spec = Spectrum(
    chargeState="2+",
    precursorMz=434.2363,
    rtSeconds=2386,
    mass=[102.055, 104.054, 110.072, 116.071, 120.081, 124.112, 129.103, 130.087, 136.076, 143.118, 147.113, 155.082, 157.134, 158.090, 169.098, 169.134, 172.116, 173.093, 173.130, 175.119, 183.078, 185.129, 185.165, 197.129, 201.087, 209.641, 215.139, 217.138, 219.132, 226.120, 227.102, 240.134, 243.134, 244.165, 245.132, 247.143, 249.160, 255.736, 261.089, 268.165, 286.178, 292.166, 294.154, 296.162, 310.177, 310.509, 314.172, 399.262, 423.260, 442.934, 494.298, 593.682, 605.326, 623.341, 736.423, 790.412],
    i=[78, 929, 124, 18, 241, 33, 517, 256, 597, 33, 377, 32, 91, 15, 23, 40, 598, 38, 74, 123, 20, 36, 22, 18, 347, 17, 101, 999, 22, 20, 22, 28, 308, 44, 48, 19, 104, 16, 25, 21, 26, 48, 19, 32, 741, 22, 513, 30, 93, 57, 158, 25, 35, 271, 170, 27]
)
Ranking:
* MLEAIYK - 99%
PTMs: none; Intensity explained: 78%; Cleavages seen: 6 of 6; Source protein: Hydrolase, alpha/beta domain protein (FUT82_13845, A0A0B7GUP8); Location: 260-266
What each peak is:
147.113: y1
310.177: y2
423.260: y3
494.298: y4
623.341: y5
736.423: y6
245.132: b2
129.103: y1-18
130.087: y1-17
292.166: y2-18
605.326: y5-18
217.138: a2
157.134: AI-28 internal
173.093: EA-28 internal
183.078: EA-18 internal
185.129: AI internal
201.087: EA internal
215.139: LE-28 internal
243.134: LE internal
296.162: LEA-18 internal
314.172: LEA internal
102.055: immonium E
104.054: immonium M
136.076: immonium Y

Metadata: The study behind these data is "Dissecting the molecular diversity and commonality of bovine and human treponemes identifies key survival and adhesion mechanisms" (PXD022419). Experimental condition: material: cell pellet. The enzyme used for digestion was trypsin. MS used: Q Exactive.